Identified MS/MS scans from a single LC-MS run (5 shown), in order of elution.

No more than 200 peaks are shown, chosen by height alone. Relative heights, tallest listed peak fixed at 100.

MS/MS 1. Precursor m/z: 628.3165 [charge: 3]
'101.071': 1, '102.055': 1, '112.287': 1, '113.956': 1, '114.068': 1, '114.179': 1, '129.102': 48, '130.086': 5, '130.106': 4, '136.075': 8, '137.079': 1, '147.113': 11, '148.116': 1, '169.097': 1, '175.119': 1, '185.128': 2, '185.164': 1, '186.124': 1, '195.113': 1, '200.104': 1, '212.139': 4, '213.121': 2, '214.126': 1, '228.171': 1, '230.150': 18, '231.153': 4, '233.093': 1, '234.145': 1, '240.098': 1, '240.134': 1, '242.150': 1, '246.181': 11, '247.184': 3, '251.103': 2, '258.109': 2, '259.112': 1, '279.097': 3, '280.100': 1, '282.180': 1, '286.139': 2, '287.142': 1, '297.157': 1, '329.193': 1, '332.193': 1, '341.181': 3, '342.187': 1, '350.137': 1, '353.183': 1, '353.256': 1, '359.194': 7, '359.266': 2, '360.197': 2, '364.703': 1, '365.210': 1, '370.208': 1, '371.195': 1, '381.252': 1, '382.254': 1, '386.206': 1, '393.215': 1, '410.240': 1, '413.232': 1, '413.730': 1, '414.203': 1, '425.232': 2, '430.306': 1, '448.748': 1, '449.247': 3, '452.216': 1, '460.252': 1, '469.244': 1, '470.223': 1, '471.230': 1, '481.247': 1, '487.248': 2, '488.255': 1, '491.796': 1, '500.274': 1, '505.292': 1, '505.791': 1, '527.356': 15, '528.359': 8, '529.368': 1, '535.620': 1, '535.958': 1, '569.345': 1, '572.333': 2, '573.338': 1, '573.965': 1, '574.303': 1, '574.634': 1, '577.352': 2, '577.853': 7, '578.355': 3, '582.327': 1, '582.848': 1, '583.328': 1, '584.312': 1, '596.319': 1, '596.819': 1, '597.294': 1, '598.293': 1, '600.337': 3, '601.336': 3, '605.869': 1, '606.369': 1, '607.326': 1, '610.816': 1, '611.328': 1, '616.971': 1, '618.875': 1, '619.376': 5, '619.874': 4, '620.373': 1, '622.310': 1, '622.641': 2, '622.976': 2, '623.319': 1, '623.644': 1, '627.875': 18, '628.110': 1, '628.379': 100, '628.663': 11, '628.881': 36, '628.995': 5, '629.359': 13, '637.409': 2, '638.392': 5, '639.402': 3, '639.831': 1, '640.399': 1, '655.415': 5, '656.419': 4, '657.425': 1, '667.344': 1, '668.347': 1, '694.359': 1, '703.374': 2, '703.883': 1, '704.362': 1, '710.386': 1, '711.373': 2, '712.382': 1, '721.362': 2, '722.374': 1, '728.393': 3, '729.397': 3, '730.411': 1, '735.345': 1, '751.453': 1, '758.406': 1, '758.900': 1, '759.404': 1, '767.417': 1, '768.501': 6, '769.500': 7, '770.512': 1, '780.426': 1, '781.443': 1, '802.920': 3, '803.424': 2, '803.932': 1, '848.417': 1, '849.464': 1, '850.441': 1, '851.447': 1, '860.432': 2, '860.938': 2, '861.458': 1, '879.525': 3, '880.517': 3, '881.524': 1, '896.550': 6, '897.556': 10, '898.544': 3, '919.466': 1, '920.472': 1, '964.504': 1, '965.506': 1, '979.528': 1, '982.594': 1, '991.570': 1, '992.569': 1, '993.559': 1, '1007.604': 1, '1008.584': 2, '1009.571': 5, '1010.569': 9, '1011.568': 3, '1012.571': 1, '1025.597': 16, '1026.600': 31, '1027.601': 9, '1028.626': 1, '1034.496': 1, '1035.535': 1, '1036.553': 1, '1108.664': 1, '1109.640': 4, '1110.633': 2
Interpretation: YDAQKEIADKNFQNAK [highly likely]
Mods: none
Molecular formula: C82H127N23O28
Calculated monoisotopic mass: 1881.9221 Da
Fragment matches: immonium Q (101.07) | immonium E (102.06) | y1-H2O+ (129.10) | y1-NH3+ (130.09) | y1-H2O+ iso1 (130.11) | immonium Y (136.08) | immonium Y iso1 (137.08) | y1+ (147.11) | y1+ iso1 (148.12) | a2+ (251.10) | b2+ (279.10) | b2+ iso1 (280.10) | y3+ (332.19) | b3+ (350.14) | y7++ (425.23) | y4+ (460.25) | y14+++ (535.62) | y14+++ iso1 (535.96) | y5+ (607.33) | precursor-H2O+++ (622.31) | precursor-NH3+++ (622.64) | precursor-NH3+++ iso1 (622.98) | y12-H2O++ (694.36) | y12++ (703.37) | y6+ (721.36) | b6+ (735.35) | y13-H2O++ (758.41) | y13-NH3++ (758.90) | y13-NH3++ iso1 (759.40) | y13++ (767.42) | y14++ (802.92) | y14++ iso1 (803.42) | y14++ iso2 (803.93) | b7+ (848.42) | y7+ (849.46) | y15++ (860.43) | y15++ iso1 (860.94) | b8+ (919.47) | b8+ iso1 (920.47) | b9+ (1034.50) | y9+ (1035.54)
Probably co-isolated: TKEQIQPAIVK/2 at m/z 627.87, with b2+ (230.15) | y2+ (246.18) | b3+ (359.19) | y3+ (359.27) | y4+ (430.31) | b4+ (487.25) | y5+ (527.36) | b5+ (600.34) | y6+ (655.42) | b6+ (728.39) | y7+ (768.50) | y8+ (896.55) | b9+ (1009.57) | y9+ (1025.60)

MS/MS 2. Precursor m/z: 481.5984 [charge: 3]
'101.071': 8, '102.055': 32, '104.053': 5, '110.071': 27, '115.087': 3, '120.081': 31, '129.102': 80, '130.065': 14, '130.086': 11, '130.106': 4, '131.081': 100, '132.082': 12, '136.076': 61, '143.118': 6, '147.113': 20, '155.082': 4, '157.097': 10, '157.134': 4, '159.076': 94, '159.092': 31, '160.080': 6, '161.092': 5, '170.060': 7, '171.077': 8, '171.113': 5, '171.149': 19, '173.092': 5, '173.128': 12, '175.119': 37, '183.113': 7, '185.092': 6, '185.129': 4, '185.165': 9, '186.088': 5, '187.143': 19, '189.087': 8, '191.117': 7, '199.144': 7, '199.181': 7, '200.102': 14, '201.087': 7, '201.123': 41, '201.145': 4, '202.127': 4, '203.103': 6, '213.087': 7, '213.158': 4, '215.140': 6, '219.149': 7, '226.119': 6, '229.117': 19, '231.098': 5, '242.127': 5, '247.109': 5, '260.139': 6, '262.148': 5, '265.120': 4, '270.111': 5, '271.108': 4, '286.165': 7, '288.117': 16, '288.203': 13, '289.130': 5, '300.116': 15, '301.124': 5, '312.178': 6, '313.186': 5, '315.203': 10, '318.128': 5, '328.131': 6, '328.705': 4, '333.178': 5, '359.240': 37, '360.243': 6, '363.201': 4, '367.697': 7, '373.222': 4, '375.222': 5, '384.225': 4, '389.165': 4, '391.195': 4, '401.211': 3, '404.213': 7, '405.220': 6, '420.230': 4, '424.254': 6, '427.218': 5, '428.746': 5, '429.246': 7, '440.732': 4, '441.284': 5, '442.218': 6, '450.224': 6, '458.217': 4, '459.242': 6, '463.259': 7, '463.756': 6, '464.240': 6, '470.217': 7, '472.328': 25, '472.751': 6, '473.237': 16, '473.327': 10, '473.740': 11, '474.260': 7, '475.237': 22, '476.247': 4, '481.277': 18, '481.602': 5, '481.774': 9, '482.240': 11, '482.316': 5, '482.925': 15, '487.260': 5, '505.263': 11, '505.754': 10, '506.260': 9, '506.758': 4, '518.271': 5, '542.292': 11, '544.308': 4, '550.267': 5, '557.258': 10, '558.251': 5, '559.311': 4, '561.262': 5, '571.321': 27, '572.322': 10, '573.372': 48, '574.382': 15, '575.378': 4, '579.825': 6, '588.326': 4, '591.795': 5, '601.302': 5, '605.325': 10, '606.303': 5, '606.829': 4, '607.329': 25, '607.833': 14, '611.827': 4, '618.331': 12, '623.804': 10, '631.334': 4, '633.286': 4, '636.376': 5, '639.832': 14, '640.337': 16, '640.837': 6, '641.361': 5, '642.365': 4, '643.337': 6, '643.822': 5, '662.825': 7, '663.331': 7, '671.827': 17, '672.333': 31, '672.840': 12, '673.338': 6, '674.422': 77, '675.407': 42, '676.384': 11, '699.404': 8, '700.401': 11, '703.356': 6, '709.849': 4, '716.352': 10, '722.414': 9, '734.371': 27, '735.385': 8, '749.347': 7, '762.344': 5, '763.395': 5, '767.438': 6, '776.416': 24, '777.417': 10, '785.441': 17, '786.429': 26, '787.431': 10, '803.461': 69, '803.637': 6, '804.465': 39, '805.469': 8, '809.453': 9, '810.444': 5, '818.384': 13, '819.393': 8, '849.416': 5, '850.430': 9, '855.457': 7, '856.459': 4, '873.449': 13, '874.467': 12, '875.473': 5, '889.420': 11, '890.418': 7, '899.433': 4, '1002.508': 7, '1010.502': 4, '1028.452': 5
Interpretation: KIAQIADDIYHR [highly likely]
Mods: none
Molecular formula: C64H103N19O19
Calculated monoisotopic mass: 1441.7678 Da
Fragment matches: immonium Q (101.07) | immonium H (110.07) | immonium Y (136.08) | y1+ (175.12) | y2+ (312.18) | b4-NH3+ (424.25) | b4+ (441.28) | y3-NH3+ (458.22) | y3+ (475.24) | precursor+++ (481.60) | y4+ (588.33) | y10++ (601.30) | y5+ (703.36) | b7-H2O+ (722.41) | y6+ (818.38) | y6+ iso1 (819.39) | b8+ (855.46) | b8+ iso1 (856.46) | y7+ (889.42) | y7+ iso1 (890.42) | y8+ (1002.51)
Probably co-isolated: SAETTLALR/2 at m/z 481.27, with b2+ (159.08) | y2+ (288.20) | y3+ (359.24) | b4+ (389.17) | y4+ (472.33) | y5+ (573.37) | y6+ (674.42) | y7+ (803.46)

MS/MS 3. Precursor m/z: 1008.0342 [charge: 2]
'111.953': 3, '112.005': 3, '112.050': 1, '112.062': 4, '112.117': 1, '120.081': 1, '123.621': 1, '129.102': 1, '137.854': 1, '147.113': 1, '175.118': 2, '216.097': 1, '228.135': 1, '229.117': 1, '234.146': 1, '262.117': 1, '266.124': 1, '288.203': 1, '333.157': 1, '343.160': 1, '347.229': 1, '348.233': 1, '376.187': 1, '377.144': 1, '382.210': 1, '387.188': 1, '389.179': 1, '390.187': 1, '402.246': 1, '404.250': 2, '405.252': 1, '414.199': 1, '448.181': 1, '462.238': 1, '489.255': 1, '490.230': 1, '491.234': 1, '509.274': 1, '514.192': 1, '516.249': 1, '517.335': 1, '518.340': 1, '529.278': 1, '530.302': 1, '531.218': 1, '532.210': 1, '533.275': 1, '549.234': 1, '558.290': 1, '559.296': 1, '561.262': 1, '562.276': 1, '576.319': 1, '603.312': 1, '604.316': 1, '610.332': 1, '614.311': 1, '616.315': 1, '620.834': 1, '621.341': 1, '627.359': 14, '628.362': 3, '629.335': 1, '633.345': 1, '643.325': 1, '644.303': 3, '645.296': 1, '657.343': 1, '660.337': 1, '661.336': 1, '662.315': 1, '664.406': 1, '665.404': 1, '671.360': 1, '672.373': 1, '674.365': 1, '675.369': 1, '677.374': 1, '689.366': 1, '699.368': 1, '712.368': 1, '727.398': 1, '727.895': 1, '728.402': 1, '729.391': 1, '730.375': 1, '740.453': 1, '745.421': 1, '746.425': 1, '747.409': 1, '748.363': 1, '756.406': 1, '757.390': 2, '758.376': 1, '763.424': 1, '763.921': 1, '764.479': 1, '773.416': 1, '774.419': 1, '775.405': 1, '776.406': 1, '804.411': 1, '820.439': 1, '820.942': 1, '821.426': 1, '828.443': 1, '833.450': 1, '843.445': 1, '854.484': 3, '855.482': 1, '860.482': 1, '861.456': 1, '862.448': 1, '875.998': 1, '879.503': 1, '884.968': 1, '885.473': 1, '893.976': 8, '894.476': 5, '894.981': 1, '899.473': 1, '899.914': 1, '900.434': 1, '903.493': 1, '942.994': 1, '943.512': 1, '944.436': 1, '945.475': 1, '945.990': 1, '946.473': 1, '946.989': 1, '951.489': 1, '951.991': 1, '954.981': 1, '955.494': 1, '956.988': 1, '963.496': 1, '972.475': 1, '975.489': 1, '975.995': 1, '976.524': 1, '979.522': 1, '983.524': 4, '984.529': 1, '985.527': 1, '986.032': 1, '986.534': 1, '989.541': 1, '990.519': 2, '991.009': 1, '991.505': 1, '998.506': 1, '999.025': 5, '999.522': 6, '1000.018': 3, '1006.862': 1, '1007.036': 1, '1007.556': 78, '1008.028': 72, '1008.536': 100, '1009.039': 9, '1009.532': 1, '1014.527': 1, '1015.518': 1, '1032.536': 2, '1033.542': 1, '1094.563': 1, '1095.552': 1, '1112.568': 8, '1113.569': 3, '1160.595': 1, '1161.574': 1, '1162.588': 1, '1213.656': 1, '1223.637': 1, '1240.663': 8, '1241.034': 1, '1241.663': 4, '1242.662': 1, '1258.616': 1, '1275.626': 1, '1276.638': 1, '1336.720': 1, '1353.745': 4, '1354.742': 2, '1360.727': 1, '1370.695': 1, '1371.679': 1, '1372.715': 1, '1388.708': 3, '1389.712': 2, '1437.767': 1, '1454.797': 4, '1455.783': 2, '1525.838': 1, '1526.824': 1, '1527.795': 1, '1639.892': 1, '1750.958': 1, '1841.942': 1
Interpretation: IDFNATLKEENIPQNIR [almost certain]
Mods: none
Molecular formula: C88H143N25O29
Calculated monoisotopic mass: 2014.0484 Da
Fragment matches: immonium F (120.08) | y1+ (175.12) | int(NI) (228.14) | b2+ (229.12) | int(FN) (262.12) | y2+ (288.20) | int(FNA) (333.16) | b3+ (376.19) | int(DFN) (377.14) | int(KEE) (387.19) | y3+ (402.25) | int(DFNA) (448.18) | a4+ (462.24) | b4+ (490.23) | b4+ iso1 (491.23) | y4+ (530.30) | a5+ (533.28) | b5+ (561.26) | y5-NH3+ (610.33) | y10++ (620.83) | y10++ iso1 (621.34) | y5+ (627.36) | y5+ iso1 (628.36) | b6-H2O+ (644.30) | b6-NH3+ (645.30) | b6+ (662.32) | y11++ (677.37) | y12++ (727.90) | y12++ iso1 (728.40) | b7-H2O+ (757.39) | b7-NH3+ (758.38) | y13++ (763.42) | y13++ iso1 (763.92) | b7+ (775.41) | b7+ iso1 (776.41) | y14++ (820.44) | y14++ iso1 (820.94) | y7+ (854.48) | y7+ iso1 (855.48) | y15-H2O++ (884.97) | b8-H2O+ (885.47) | y15++ (893.98) | y15++ iso1 (894.48) | y15++ iso2 (894.98) | b8+ (903.49) | y16++ (951.49) | y16++ iso1 (951.99) | y8+ (983.52) | y8+ iso1 (984.53) | y8+ iso2 (985.53) | y8+ iso3 (986.53) | precursor-H2O++ (999.03) | precursor-H2O++ iso1 (999.52) | precursor-H2O++ iso2 (1000.02) | precursor++ (1008.03) | precursor++ iso1 (1008.54) | precursor++ iso2 (1009.04) | precursor++ iso3 (1009.53) | b9-H2O+ (1014.53) | b9-NH3+ (1015.52) | b9+ (1032.54) | b9+ iso1 (1033.54) | y9-H2O+ (1094.56) | y9-NH3+ (1095.55) | y9+ (1112.57) | y9+ iso1 (1113.57) | b10+ (1161.57) | b10+ iso1 (1162.59) | y10-NH3+ (1223.64) | y10+ (1240.66) | y10+ iso1 (1241.66) | y10+ iso2 (1242.66) | b11+ (1275.63) | b11+ iso1 (1276.64) | y11-NH3+ (1336.72) | y11+ (1353.75) | y11+ iso1 (1354.74) | b12-H2O+ (1370.70) | b12-NH3+ (1371.68) | b12+ (1388.71) | b12+ iso1 (1389.71) | y12-NH3+ (1437.77) | y12+ (1454.80) | y13+ (1525.84) | y14+ (1639.89)

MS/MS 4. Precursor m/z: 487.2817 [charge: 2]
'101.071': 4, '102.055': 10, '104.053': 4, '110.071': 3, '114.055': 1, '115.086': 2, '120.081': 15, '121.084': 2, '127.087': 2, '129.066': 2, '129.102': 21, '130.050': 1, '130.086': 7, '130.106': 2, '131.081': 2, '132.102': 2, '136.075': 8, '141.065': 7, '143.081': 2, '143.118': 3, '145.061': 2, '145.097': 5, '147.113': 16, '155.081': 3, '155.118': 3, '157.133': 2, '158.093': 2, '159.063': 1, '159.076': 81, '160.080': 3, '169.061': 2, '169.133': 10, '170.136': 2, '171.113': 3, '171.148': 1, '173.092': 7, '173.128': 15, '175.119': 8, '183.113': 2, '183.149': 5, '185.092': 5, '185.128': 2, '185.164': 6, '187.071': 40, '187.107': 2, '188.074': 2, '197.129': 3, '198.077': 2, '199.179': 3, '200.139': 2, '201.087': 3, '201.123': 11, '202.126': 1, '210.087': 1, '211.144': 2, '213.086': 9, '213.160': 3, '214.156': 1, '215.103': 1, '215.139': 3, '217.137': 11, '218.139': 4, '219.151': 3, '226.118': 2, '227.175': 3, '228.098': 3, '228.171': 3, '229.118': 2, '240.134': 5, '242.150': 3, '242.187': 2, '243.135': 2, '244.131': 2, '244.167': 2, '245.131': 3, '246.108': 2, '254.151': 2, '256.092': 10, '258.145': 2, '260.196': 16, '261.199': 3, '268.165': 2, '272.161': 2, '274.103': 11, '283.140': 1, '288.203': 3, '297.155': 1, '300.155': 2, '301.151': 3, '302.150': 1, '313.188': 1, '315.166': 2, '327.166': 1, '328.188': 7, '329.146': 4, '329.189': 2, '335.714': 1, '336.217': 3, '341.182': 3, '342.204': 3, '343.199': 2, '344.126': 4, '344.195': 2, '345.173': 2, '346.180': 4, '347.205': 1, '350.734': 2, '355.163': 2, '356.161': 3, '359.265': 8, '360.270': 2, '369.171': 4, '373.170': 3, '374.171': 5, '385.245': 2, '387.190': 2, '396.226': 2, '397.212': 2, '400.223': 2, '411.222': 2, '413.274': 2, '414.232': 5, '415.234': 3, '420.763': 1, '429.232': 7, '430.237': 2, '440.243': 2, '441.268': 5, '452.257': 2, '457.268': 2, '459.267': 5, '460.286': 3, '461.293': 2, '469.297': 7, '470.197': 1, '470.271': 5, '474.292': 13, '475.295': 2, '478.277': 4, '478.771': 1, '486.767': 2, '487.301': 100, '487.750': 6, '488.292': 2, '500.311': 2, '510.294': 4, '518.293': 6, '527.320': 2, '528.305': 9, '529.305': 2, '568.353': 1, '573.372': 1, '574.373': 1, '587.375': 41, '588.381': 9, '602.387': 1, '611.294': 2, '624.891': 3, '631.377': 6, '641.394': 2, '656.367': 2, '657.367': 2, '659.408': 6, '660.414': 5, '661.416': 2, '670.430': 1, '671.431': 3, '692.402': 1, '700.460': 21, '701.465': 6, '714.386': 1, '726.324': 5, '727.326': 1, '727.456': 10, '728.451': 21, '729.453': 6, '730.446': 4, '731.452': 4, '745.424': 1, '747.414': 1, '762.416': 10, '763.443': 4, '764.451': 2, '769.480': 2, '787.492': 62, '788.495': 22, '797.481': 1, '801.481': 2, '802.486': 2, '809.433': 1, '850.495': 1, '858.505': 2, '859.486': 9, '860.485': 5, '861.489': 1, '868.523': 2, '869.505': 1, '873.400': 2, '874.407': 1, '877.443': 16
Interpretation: DASLLDVIK [almost certain]
Mods: none
Molecular formula: C43H76N10O15
Calculated monoisotopic mass: 972.5492 Da
From protein: DNA replication and repair protein RecF (recF, A0A4Q5HF83)
Position in protein: 230-238
Fragment matches: y1-H2O+ (129.10) | y1-NH3+ (130.09) | y1-H2O+ iso1 (130.11) | y1+ (147.11) | a2+ (159.08) | a2+ iso1 (160.08) | b2-H2O+ (169.06) | int(SL-CO) (173.13) | int(SL-H2O) (183.11) | int(VI-CO) (185.16) | b2+ (187.07) | int(DV-CO) (187.11) | b2+ iso1 (188.07) | int(LL-CO) (199.18) | int(SL) (201.12) | int(SL) iso1 (202.13) | int(VI) (213.16) | int(DV) (215.10) | int(LL) (227.18) | int(LD) (229.12) | y2-H2O+ (242.19) | a3+ (246.11) | b3-H2O+ (256.09) | y2+ (260.20) | y2+ iso1 (261.20) | b3+ (274.10) | int(LDV) (328.19) | int(LDV) iso1 (329.19) | int(LLD) (342.20) | y6++ (350.73) | y3+ (359.27) | y3+ iso1 (360.27) | y7-H2O++ (385.25) | b4+ (387.19) | y8-H2O++ (420.76) | int(SLLD) (429.23) | int(SLLD) iso1 (430.24) | int(LLDV) (441.27) | y4-NH3+ (457.27) | y4+ (474.29) | y4+ iso1 (475.30) | precursor-H2O++ (478.28) | precursor-NH3++ (478.77) | y5+ (587.38) | y5+ iso1 (588.38) | y6+ (700.46) | y6+ iso1 (701.47) | y7-H2O+ (769.48) | y7+ (787.49) | y7+ iso1 (788.50) | b8-H2O+ (809.43)
Probably co-isolated: TAVAAIEAAGGSVVKL/3 at m/z 486.28, with y1+ (132.10) | b2+ (173.09) | b3+ (272.16) | b4+ (343.20) | b5+ (414.23) | b6+ (527.32) | y6+ (602.39) | y7+ (659.41) | y8+ (730.45) | y9+ (801.48)

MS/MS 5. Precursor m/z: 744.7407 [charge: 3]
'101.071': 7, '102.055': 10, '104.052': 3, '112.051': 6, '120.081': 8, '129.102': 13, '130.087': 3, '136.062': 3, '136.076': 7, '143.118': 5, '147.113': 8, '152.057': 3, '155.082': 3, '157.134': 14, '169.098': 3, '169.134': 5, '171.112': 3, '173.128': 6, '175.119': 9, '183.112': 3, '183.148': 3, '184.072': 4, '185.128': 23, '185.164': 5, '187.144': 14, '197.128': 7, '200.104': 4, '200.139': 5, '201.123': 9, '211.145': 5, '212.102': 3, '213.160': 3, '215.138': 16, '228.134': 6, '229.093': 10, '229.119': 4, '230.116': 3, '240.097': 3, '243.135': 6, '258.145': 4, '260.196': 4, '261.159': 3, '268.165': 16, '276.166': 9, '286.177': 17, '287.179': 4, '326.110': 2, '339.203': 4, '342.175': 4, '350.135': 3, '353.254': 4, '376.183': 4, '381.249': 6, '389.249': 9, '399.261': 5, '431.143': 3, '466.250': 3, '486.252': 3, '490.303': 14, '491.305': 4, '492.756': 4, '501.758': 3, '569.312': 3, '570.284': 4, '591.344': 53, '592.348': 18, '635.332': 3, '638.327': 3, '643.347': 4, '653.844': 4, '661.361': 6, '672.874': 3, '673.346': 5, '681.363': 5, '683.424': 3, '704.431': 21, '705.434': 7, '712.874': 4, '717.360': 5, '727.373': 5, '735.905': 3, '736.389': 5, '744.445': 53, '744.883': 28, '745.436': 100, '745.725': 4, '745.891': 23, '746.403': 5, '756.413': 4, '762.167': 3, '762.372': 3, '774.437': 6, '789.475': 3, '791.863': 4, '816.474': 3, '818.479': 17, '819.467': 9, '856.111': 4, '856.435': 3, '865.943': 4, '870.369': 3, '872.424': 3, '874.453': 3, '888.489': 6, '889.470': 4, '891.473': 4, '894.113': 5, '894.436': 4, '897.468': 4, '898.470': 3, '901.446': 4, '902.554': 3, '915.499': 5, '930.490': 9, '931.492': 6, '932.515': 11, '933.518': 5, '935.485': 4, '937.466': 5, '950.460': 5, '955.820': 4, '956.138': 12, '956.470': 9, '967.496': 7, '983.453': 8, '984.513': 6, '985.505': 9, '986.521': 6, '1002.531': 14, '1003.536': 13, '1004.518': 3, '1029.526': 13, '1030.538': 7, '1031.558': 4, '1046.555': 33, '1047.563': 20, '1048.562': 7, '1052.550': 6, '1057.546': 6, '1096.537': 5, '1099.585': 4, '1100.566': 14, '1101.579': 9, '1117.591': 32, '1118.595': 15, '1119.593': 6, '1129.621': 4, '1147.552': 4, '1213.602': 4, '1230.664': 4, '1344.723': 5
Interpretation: IATLFDLNNLANNNITTLTR [almost certain]
Mods: none
Molecular formula: C97H162N28O32
Calculated monoisotopic mass: 2231.1910 Da
Fragment matches: immonium F (120.08) | a2+ (157.13) | y1+ (175.12) | b2+ (185.13) | int(TL-CO) (187.14) | int(TL-H2O) (197.13) | int(LN-CO) (200.14) | int(DL-CO) (201.12) | int(TL) (215.14) | int(LN) (228.13) | int(NN) (229.09) | int(DL) (229.12) | int(LF) (261.16) | b3-H2O+ (268.17) | y2+ (276.17) | b3+ (286.18) | b3+ iso1 (287.18) | int(LNN) (342.18) | b4-H2O+ (381.25) | y3+ (389.25) | b4+ (399.26) | y4+ (490.30) | y4+ iso1 (491.31) | y5+ (591.34) | y5+ iso1 (592.35) | b6-H2O+ (643.35) | b6+ (661.36) | y12++ (672.87) | y6+ (704.43) | y6+ iso1 (705.43) | b7+ (774.44) | y7+ (818.48) | b8+ (888.49) | y8-NH3+ (915.50) | y8+ (932.52) | y8+ iso1 (933.52) | b9-H2O+ (984.51) | b9-NH3+ (985.51) | b9+ (1002.53) | b9+ iso1 (1003.54) | y9-NH3+ (1029.53) | y9-NH3+ iso1 (1030.54) | y9+ (1046.56) | y9+ iso1 (1047.56) | y9+ iso2 (1048.56) | y10-H2O+ (1099.59) | y10-NH3+ (1100.57) | y10+ (1117.59) | y10+ iso1 (1118.60) | y10+ iso2 (1119.59) | y11+ (1230.66) | y12+ (1344.72)

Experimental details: Peptides were produced with trypsin as the protease. Instrument and fragmentation method: Orbitrap Exploris 480, HCD.